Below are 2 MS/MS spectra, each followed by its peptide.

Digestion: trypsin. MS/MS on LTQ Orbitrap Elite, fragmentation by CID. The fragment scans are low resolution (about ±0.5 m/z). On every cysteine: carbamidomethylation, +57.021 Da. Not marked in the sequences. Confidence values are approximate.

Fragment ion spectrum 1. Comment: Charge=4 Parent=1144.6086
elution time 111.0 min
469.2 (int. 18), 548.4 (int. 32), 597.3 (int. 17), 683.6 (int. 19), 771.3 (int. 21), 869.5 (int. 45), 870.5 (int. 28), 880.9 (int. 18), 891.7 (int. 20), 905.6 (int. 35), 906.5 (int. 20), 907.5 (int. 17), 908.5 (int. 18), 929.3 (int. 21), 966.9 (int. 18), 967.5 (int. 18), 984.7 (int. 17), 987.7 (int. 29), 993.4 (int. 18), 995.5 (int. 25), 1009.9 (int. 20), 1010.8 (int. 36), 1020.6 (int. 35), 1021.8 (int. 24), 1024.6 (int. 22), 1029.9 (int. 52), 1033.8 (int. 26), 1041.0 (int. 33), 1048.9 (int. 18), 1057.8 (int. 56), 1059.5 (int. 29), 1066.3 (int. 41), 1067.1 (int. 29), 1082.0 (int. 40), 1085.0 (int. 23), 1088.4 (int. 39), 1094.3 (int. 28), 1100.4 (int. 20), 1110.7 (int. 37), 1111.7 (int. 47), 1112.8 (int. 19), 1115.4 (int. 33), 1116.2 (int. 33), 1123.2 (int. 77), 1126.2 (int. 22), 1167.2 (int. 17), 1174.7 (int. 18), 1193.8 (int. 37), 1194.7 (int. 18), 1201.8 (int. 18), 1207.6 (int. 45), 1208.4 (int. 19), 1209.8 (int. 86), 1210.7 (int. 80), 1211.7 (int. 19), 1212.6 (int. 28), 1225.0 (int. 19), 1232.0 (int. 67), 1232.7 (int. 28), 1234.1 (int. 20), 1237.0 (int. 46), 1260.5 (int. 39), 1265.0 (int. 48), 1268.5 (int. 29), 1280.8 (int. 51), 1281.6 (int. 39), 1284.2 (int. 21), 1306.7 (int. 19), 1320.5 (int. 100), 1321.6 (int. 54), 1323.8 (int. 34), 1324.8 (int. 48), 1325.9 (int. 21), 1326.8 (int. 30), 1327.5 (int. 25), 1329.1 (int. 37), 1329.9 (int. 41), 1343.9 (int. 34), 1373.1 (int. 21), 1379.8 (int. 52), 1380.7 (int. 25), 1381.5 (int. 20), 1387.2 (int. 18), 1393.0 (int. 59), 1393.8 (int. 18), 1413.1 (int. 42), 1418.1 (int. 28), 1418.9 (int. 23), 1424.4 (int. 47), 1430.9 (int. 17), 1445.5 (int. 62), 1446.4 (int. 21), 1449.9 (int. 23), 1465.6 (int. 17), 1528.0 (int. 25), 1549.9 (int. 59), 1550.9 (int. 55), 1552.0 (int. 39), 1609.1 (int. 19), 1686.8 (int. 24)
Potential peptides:
#1 LLIEEEAAKLVNPEELKQDAIDAVEQHGIVFIDEIDKICK, firm
Elemental formula: C203H332N50O67S; Precursor error: +4.9 ppm; Matched intensity: 42%; Residues whose order the peaks leave open: E6-A8, P13-E15, A20-D22, A23-Q26, H27-I29, F31-I32, E34-D36, K37-K40
Peaks accounted for:
| m/z | ion |
|---|---|
| 548.4 | y4 |
| 869.5 | b8 |
| 870.5 | b8 iso1 |
| 905.6 | y7 |
| 906.5 | y7 iso1 |
| 966.9 | y25 3+ |
| 1009.9 | y26 3+ or b27 3+ |
| 1020.6 | y8 |
| 1021.8 | y8 iso1 |
| 1024.6 | b18 2+ |
| 1057.8 | y18 2+ |
| 1066.3 | b29 3+ |
| 1110.7 | b10 |
| 1123.2 | y29 3+ |
| 1193.8 | y31 3+ |
| 1207.6 | y21 2+ |
| 1209.8 | b11 |
| 1210.7 | b11 iso1 |
| 1232.0 | b22 2+ |
| 1265.0 | y22 2+ |
| 1280.8 | y10 |
| 1281.6 | y10 iso1 |
| 1323.8 | b12 |
| 1326.8 | y35 3+ |
| 1329.1 | y23 2+ |
| 1379.8 | y11 |
| 1380.7 | y11 iso1 |
| 1393.0 | y24 2+ |
| 1413.1 | y37 3+ |
| 1445.5 | b26 2+ |
| 1549.9 | y13 or b14 |
| 1686.8 | y14 |

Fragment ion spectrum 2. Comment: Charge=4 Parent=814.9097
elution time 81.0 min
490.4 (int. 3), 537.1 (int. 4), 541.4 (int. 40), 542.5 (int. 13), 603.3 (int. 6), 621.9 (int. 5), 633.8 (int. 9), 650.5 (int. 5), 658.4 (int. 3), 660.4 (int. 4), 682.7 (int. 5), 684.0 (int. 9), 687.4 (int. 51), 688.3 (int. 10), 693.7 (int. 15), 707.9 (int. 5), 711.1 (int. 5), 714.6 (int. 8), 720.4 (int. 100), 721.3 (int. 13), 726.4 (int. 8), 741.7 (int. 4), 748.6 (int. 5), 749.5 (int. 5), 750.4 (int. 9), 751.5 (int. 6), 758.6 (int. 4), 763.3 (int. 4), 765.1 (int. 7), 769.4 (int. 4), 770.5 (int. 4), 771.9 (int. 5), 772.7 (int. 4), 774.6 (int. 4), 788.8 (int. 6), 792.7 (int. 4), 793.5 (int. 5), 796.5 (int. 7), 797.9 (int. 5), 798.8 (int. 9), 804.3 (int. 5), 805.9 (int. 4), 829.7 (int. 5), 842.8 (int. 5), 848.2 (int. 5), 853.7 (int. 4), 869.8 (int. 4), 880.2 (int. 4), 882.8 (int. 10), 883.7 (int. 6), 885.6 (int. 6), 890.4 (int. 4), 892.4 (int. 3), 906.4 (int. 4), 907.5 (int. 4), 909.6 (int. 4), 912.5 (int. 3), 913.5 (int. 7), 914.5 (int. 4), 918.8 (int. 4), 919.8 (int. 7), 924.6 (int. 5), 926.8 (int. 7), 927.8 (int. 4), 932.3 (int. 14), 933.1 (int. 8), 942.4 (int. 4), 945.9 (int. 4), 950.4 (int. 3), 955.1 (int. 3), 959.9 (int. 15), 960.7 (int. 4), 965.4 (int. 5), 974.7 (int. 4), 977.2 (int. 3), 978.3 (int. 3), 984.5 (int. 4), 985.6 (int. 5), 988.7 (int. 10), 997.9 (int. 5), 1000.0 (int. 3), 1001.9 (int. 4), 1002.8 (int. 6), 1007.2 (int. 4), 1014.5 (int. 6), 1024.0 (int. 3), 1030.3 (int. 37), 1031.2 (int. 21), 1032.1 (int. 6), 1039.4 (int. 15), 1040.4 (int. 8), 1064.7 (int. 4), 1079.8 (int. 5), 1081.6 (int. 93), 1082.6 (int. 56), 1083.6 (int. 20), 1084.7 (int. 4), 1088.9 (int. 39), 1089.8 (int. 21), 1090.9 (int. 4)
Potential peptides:
#1 MKKTAEDYLGEPVTEAVITVPAYFNDAQR, firm
Elemental formula: C145H226N36O47S; Precursor error: -0.8 ppm; Matched intensity: 29%; Residues whose order the peaks leave open: M1-D7, Y8-E11, P12-A16, N25-R29
Peaks accounted for:
| m/z | ion |
|---|---|
| 603.3 | y5 |
| 633.8 | b11 2+ |
| 750.4 | y6 |
| 751.5 | y6 iso1 |
| 804.3 | b7 |
| 882.8 | b16 2+ |
| 913.5 | y7 |
| 914.5 | y7 iso1 |
| 932.3 | b17 2+ |
| 984.5 | y8 |
| 988.7 | b18 2+ |
| 1039.4 | b19 2+ |
| 1081.6 | y9 |
| 1082.6 | y9 iso1 |
| 1088.9 | y20 2+ or b20 2+ |